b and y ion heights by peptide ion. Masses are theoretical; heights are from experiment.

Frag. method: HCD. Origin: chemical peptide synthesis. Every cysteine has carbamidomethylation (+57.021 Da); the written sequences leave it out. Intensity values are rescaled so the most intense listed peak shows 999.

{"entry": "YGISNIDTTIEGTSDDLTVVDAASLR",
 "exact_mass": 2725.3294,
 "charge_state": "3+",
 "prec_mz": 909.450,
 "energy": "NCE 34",
 "mz_values": [175.119, 288.203, 375.235, 446.272, 517.309, 535.251, 632.336, 648.335, 731.405, 830.473, 931.521, 1207.584, 1361.691],
 "intensity_values": [999, 532, 111, 76, 261, 85, 325, 41, 615, 370, 420, 80, 142],
 "assignment": ["y(1)", "y(2)", "y(3)", "y(4)", "y(5)", "b(5)", "y(6)", "b(6)", "y(7)", "y(8)", "y(9)", "b(11)", "y(13)"]}

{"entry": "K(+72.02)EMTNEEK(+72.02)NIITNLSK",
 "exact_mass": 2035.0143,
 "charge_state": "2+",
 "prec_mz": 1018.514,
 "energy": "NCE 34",
 "mz_values": [147.113, 234.145, 330.166, 347.229, 461.206, 461.272, 562.254, 562.320, 675.404, 788.488, 805.340, 902.531, 1102.647, 1231.689, 1474.775, 1575.822, 1706.863],
 "intensity_values": [208, 369, 999, 196, 462, 224, 50, 613, 339, 118, 121, 219, 155, 258, 151, 112, 87],
 "assignment": ["y(1)", "y(2)", "b(2)", "y(3)", "b(3)", "y(4)", "b(4)", "y(5)", "y(6)", "y(7)", "b(6)", "y(8)", "y(9)", "y(10)", "y(12)", "y(13)", "y(14)"]}

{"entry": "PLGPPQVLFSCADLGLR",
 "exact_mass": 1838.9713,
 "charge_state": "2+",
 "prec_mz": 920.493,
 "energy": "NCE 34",
 "mz_values": [175.119, 211.144, 268.166, 288.203, 345.224, 365.218, 458.309, 590.330, 689.398, 738.387, 786.914, 804.403, 891.435, 1038.504, 1151.588, 1250.656, 1378.715, 1475.767, 1572.820, 1629.842],
 "intensity_values": [585, 214, 351, 161, 66, 105, 534, 132, 83, 67, 867, 95, 392, 817, 999, 460, 162, 840, 99, 257],
 "assignment": ["y(1)", "b(2)", "b(3)", "y(2)", "y(3)", "b(4)", "y(4)", "b(6)", "b(7)", "y(13)++", "y(14)++", "y(7)", "y(8)", "y(9)", "y(10)", "y(11)", "y(12)", "y(13)", "y(14)", "y(15)"]}

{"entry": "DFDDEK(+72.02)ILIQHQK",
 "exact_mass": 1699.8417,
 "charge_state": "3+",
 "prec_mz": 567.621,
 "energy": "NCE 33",
 "mz_values": [147.113, 263.103, 275.171, 327.190, 378.130, 383.732, 412.230, 440.274, 493.157, 540.289, 540.332, 604.854, 622.199, 645.317, 653.373, 662.367, 719.880, 766.457, 822.315, 879.541, 1079.657, 1208.700],
 "intensity_values": [115, 271, 131, 26, 70, 48, 427, 42, 23, 333, 106, 77, 58, 39, 665, 110, 233, 999, 29, 564, 109, 26],
 "assignment": ["y(1)", "b(2)", "y(2)", "y(5)++", "b(3)", "y(6)++", "y(3)", "y(7)++", "b(4)", "y(4)", "y(8)++", "y(9)++", "b(5)", "b(10)++", "y(5)", "y(10)++", "y(11)++", "y(6)", "b(6)", "y(7)", "y(8)", "y(9)"]}

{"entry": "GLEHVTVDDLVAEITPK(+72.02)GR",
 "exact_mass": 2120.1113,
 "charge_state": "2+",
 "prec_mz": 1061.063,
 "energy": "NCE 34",
 "mz_values": [171.113, 175.119, 232.140, 437.214, 529.309, 536.283, 630.357, 637.330, 736.399, 743.441, 851.426, 872.484, 911.489, 943.521, 966.453, 1042.589, 1079.537, 1155.673, 1178.605, 1249.642, 1270.700, 1378.685, 1385.727, 1484.796, 1491.769, 1585.843, 1684.912],
 "intensity_values": [34, 264, 35, 656, 310, 611, 163, 189, 84, 166, 52, 146, 89, 503, 100, 223, 143, 283, 76, 46, 325, 55, 537, 373, 72, 999, 302],
 "assignment": ["b(2)", "y(1)", "y(2)", "b(4)", "y(4)", "b(5)", "y(5)", "b(6)", "b(7)", "y(6)", "b(8)", "y(7)", "y(16)++", "y(8)", "b(9)", "y(9)", "b(10)", "y(10)", "b(11)", "b(12)", "y(11)", "b(13)", "y(12)", "y(13)", "b(14)", "y(14)", "y(15)"]}

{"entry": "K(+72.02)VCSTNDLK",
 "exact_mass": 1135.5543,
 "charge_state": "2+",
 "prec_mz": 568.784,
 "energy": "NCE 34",
 "mz_values": [147.113, 260.197, 300.192, 375.224, 489.267, 590.314, 677.346, 877.372],
 "intensity_values": [999, 797, 736, 279, 354, 428, 853, 512],
 "assignment": ["y(1)", "y(2)", "b(2)", "y(3)", "y(4)", "y(5)", "y(6)", "b(7)"]}

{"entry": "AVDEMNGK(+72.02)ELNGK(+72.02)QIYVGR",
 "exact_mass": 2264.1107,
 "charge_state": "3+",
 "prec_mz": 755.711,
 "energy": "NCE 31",
 "mz_values": [166.108, 171.113, 175.119, 232.140, 286.140, 331.209, 415.182, 459.205, 494.272, 607.356, 660.266, 717.287, 735.415, 917.403, 935.531, 992.552, 1046.446, 1097.544, 1106.595, 1530.710, 1771.853],
 "intensity_values": [70, 380, 428, 512, 327, 552, 358, 60, 999, 592, 50, 158, 565, 42, 191, 30, 82, 482, 27, 35, 41],
 "assignment": ["y(3)++", "b(2)", "y(1)", "y(2)", "b(3)", "y(3)", "b(4)", "b(8)++", "y(4)", "y(5)", "b(6)", "b(7)", "y(6)", "b(8)", "y(7)", "y(8)", "b(9)", "y(18)++", "y(9)", "b(13)", "b(15)"]}

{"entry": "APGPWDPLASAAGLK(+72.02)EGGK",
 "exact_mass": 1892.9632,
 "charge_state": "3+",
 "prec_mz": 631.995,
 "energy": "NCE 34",
 "mz_values": [147.113, 169.097, 226.119, 261.156, 390.198, 590.314, 624.278, 721.330, 760.420, 831.457, 834.414, 834.933, 874.436],
 "intensity_values": [114, 20, 45, 52, 33, 64, 74, 37, 105, 42, 999, 368, 35],
 "assignment": ["y(1)", "b(2)", "b(3)", "y(3)", "y(4)", "y(5)", "b(6)", "b(7)", "y(7)", "y(8)", "b(8)", "y(16)++", "b(18)++"]}

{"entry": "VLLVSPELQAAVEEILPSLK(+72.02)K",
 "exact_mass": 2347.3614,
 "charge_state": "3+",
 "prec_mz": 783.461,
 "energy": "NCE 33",
 "mz_values": [147.113, 213.160, 322.703, 326.244, 347.229, 425.312, 512.344, 644.398, 757.482, 870.566, 999.608, 1121.656, 1128.651],
 "intensity_values": [195, 483, 78, 282, 223, 93, 62, 999, 305, 102, 82, 76, 136],
 "assignment": ["y(1)", "b(2)", "y(5)++", "b(3)", "y(2)", "b(4)", "b(5)", "y(5)", "y(6)", "y(7)", "y(8)", "b(11)", "y(9)"]}

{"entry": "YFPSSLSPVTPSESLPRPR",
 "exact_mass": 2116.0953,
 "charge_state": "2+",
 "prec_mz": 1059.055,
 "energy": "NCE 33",
 "mz_values": [175.119, 272.172, 311.139, 525.326, 668.373, 725.442, 903.989, 1038.569, 1139.617, 1335.738, 1422.770],
 "intensity_values": [277, 131, 167, 78, 220, 166, 999, 321, 100, 400, 151],
 "assignment": ["y(1)", "y(2)", "b(2)", "y(4)", "y(12)++", "y(6)", "y(17)++", "y(9)", "y(10)", "y(12)", "y(13)"]}

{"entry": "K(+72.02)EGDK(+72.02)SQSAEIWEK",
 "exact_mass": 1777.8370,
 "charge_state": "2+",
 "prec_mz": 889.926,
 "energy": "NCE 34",
 "mz_values": [147.113, 276.155, 330.166, 387.187, 462.235, 502.214, 575.319, 704.361, 862.430, 990.489, 1077.521, 1449.686],
 "intensity_values": [739, 659, 999, 285, 776, 373, 320, 327, 297, 216, 414, 533],
 "assignment": ["y(1)", "y(2)", "b(2)", "b(3)", "y(3)", "b(4)", "y(4)", "y(5)", "y(7)", "y(8)", "y(9)", "y(12)"]}

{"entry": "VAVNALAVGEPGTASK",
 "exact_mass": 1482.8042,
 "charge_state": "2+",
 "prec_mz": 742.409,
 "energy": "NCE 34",
 "mz_values": [147.113, 171.113, 234.145, 270.181, 305.182, 384.224, 423.222, 455.261, 560.304, 568.345, 639.382, 746.368, 845.436, 916.473, 1029.557, 1100.595, 1214.638],
 "intensity_values": [191, 370, 76, 62, 58, 62, 71, 119, 999, 52, 43, 441, 359, 408, 239, 108, 99],
 "assignment": ["y(1)", "b(2)", "y(2)", "b(3)", "y(3)", "b(4)", "y(9)++", "b(5)", "y(6)", "b(6)", "b(7)", "y(8)", "y(9)", "y(10)", "y(11)", "y(12)", "y(13)"]}

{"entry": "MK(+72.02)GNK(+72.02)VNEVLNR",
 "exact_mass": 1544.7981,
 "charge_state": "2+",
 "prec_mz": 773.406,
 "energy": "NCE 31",
 "mz_values": [175.119, 289.162, 332.164, 389.185, 402.246, 422.238, 501.314, 503.228, 523.253, 579.317, 630.357, 744.400, 802.413, 843.468, 916.456, 1043.584, 1144.567, 1214.649],
 "intensity_values": [999, 232, 458, 204, 397, 24, 169, 64, 134, 33, 177, 507, 186, 405, 133, 141, 8, 616],
 "assignment": ["y(1)", "y(2)", "b(2)", "b(3)", "y(3)", "y(7)++", "y(4)", "b(4)", "b(8)++", "y(9)++", "y(5)", "y(6)", "b(6)", "y(7)", "b(7)", "y(8)", "b(9)", "y(10)"]}

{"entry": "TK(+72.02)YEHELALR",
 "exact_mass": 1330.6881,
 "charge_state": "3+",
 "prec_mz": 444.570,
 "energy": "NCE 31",
 "mz_values": [175.119, 180.124, 236.666, 288.203, 301.187, 302.171, 359.240, 366.172, 369.716, 430.693, 434.238, 465.234, 472.324, 515.769, 522.753, 594.277, 601.367, 615.828, 731.336, 738.426, 860.378, 867.468, 1030.532, 1044.500],
 "intensity_values": [467, 6, 15, 71, 3, 303, 421, 131, 894, 87, 137, 79, 582, 999, 6, 68, 570, 690, 36, 286, 31, 122, 51, 1],
 "assignment": ["y(1)", "y(3)++", "y(4)++", "y(2)", "y(5)++", "b(2)", "y(3)", "b(5)++", "y(6)++", "b(6)++", "y(7)++", "b(3)", "y(4)", "y(8)++", "b(8)++", "b(4)", "y(5)", "y(9)++", "b(5)", "y(6)", "b(6)", "y(7)", "y(8)", "b(8)"]}